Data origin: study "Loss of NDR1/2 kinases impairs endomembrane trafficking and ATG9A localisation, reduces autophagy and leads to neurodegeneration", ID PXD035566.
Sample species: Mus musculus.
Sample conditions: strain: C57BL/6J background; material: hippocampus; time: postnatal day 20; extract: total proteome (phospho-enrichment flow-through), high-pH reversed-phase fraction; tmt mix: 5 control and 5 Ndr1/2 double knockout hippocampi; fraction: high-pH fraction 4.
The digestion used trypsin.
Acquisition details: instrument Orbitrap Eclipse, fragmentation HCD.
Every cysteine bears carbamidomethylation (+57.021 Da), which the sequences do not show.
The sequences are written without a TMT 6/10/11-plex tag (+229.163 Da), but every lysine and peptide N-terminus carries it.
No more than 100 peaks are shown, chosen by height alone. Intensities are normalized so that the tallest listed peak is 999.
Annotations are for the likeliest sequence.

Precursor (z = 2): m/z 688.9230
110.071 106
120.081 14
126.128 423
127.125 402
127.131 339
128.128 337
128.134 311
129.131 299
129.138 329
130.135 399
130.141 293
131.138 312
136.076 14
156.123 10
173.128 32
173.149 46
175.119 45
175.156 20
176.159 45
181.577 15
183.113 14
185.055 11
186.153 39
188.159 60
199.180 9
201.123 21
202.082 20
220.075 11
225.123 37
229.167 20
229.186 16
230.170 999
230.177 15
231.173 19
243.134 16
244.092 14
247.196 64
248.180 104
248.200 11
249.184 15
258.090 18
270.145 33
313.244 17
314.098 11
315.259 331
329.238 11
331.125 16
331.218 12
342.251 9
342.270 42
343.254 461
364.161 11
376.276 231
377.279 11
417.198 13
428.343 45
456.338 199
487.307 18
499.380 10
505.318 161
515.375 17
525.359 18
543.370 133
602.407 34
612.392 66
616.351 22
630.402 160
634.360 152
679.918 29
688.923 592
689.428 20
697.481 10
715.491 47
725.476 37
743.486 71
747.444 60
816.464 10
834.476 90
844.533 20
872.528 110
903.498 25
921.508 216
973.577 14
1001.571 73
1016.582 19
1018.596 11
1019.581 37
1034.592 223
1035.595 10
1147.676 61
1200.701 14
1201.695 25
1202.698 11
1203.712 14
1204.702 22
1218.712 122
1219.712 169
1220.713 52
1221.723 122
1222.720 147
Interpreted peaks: 376.276 y1+ +K, 505.318 y2+ +Q(+0.98), 634.360 y3+ +E, 747.444 y4+ +I, 834.476 y5+ +S, 921.508 y6+ +S, 1034.592 y7+ +I, 343.254 b1+ +I, 456.338 b2+ +I, 543.370 b3+ +S, 630.402 b4+ +S, 743.486 b5+ +I, 872.528 b6+ +E, 1001.571 b7+ +Q(+0.98), 487.307 y2-H2O+, 616.351 y3-H2O+, 816.464 y5-H2O+, 903.498 y6-H2O+, 1016.582 y7-H2O+, 525.359 b3-H2O+, 612.392 b4-H2O+, 725.476 b5-H2O+, 315.259 a1+, 428.343 a2+, 515.375 a3+, 602.407 a4+, 715.491 a5+, 844.533 a6+, 973.577 a7+, 679.918 prec-H2O++, 688.923 prec++, 173.128 int IS-CO, 183.113 int IS-H2O, 201.123 int IS, 225.123 int IE-H2O, 243.134 int IE, 417.198 int SSIE, 230.170 whole tag, 126.128 tag reporter, 127.125 tag reporter, 127.131 tag reporter, 128.128 tag reporter, 128.134 tag reporter, 129.131 tag reporter, 129.138 tag reporter, 130.135 tag reporter, 130.141 tag reporter, 131.138 tag reporter, 231.173 whole tag M+1, 377.279 y1+ M+1, 689.428 prec++ M+1, 1035.595 y7+ M+1
ID: IISSIEQ(+0.98)K
Match confidence: 0.99
Not ruled out: none close
PTMs: deamidation on Q7 | Matched intensity: 83% | Bond coverage: 7 of 7 | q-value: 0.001 | Source protein: 14-3-3 protein epsilon (Ywhae, P62259) | Protein positions: 62-69 | Organism: Mus musculus | Precursor neutral mass: 1375.831 Da | Stretches of unproven order: none